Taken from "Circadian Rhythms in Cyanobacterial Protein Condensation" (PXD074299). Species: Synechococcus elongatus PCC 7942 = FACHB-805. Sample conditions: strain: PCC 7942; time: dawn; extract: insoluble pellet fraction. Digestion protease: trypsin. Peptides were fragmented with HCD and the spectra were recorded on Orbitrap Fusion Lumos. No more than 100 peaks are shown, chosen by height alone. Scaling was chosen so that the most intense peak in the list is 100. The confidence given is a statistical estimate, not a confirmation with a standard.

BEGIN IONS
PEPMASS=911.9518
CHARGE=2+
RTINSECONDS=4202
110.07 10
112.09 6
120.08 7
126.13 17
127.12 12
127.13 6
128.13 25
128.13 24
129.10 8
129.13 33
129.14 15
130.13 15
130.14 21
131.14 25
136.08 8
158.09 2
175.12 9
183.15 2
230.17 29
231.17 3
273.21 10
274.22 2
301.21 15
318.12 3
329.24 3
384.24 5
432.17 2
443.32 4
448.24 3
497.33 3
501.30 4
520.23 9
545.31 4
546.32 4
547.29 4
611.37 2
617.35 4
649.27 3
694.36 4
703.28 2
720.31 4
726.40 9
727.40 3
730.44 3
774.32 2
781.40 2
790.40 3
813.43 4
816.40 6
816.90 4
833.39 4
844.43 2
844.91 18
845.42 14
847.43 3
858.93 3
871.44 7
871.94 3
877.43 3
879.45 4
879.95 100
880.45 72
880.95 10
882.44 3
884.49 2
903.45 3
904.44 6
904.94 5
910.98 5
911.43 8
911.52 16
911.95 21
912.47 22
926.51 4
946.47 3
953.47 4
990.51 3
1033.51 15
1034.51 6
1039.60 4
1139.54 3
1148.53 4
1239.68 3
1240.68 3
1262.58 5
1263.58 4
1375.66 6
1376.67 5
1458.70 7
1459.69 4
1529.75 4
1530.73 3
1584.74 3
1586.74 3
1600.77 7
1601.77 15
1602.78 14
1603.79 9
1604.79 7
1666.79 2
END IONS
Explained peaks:
175.12,y(1)
520.23,y(4)
649.27,y(5)
720.31,y(6)
833.39,y(7)
946.47,y(8)
1033.51,y(9)
1148.53,y(10)
1262.58,y(11)
1375.66,y(12)
301.21,b(1)
448.24,b(2)
790.40,b(5)
877.43,b(6)
990.51,b(7)
158.09,y(1)-NH3
318.12,y(2)-NH3
432.17,y(3)-NH3
703.28,y(6)-NH3
1458.70,y(13)-CH4SO
384.24,b(2)-CH4SO
497.33,b(3)-CH4SO
611.37,b(4)-CH4SO
726.40,b(5)-CH4SO
813.43,b(6)-CH4SO
926.51,b(7)-CH4SO
1039.60,b(8)-CH4SO
1239.68,b(10)-CH4SO
273.21,a(1)
879.95,precursor-CH4SO(2+)
911.95,precursor(2+)
112.09,immonium R-NH3
230.17,tag ion
126.13,reporter
127.12,reporter
127.13,reporter
128.13,reporter
128.13,reporter
129.13,reporter
129.14,reporter
130.13,reporter
130.14,reporter
131.14,reporter
231.17,tag ion+i
274.22,a(1)+i
727.40,b(5)-CH4SO+i
880.45,precursor-CH4SO(2+)+i
880.95,precursor-CH4SO(2+)+2i
1034.51,y(9)+i
1240.68,b(10)-CH4SO+i
1263.58,y(11)+i
1376.67,y(12)+i
1459.69,y(13)-CH4SO+i
Peptide call: (tmt)-AM(ox)LNDSILAEANC(cam)R (99%)
Chemical formula: C71[13C]4H128N21[15N]O26S2; Calculated monoisotopic mass: 1821.8916 Da; Error: -1.4 ppm; Explained intensity: 69%; Backbone bonds with an ion: 11 of 13; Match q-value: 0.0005; Protein: Pentapeptide repeat (Synpcc7942_0521, Q31QW6); Location: 104-117; Species: Synechococcus elongatus; Measured neutral mass: 1821.889 Da; Stretches of unproven order: A11-C13